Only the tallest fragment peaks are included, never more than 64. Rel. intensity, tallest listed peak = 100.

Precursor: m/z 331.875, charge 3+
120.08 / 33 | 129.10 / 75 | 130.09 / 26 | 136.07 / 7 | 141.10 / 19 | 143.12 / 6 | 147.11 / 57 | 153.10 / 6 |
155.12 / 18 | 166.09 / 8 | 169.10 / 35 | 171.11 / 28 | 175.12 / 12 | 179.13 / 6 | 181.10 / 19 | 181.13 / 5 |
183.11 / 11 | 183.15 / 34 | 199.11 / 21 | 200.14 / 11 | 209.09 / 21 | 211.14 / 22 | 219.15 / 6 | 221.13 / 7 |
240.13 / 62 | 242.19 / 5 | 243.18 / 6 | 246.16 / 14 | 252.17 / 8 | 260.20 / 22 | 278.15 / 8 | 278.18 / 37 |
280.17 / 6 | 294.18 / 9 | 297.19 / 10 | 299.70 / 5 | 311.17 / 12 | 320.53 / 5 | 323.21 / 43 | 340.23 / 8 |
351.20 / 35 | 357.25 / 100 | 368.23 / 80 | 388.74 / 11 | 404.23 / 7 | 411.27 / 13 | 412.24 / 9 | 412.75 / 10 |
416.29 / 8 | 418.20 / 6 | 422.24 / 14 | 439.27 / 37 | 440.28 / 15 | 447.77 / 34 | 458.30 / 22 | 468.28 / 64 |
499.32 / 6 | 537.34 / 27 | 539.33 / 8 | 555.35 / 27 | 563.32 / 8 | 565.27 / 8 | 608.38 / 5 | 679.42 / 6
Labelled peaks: 129.10 y1-H2O+; 130.09 y1-NH3+; 141.10 internal-AP-CO; 147.11 y1+; 169.10 internal-AP; 171.11 internal-PT-CO; 179.13 y3++; 181.10 internal-PT-H2O; 183.11 b2-NH3+; 183.15 internal-PL-CO; 199.11 internal-PT; 200.14 b2+; 211.14 internal-PL; 240.13 internal-APA; 242.19 y2-H2O+; 260.20 y2+; 278.18 y5++; 280.17 b3-NH3+; 297.19 b3+; 311.17 internal-APAA; 340.23 a4+; 351.20 b4-NH3+; 357.25 y3+; 368.23 b4+; 388.74 y8-H2O++; 411.27 a5+; 422.24 b5-NH3+; 439.27 b5+; 458.30 y4+; 537.34 y5-H2O+; 555.35 y5+; 608.38 y6-H2O+; 679.42 y7-H2O+
Plausible peptides:
1. KAPAAPTPLK: high, 99%
Formula: C46H80N12O12
Explained intensity: 69%
Cleavages seen: 8 of 9
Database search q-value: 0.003
From protein: Bacterial DNA-binding family protein (C7S16_6583, A0AAW9CSK5)
Position in protein: 8-17
Protein's organism: Burkholderia thailandensis
Measured neutral mass: 992.603 Da
Termini: one end was not made by the enzyme
Stretches of unproven order: K1-A2

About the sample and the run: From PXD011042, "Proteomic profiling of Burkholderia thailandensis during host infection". Species in the dataset: Homo sapiens and Burkholderia thailandensis. The study applies BONCAT labelling (azidonorleucine incorporated through an engineered methionyl-tRNA synthetase, then biotin click chemistry and streptavidin enrichment) to Burkholderia thailandensis. It profiles the bacterial proteome during infection of A549 human lung epithelial cells and compares it with bacterial monoculture in LB. Input lysates and enriched eluates were analysed, with three biological replicates per condition for the quantitative comparison. Experimental condition: extract: total lysate (input); fraction: gel band 10. The proteins underwent trypsin digestion. The spectra were recorded on Q Exactive.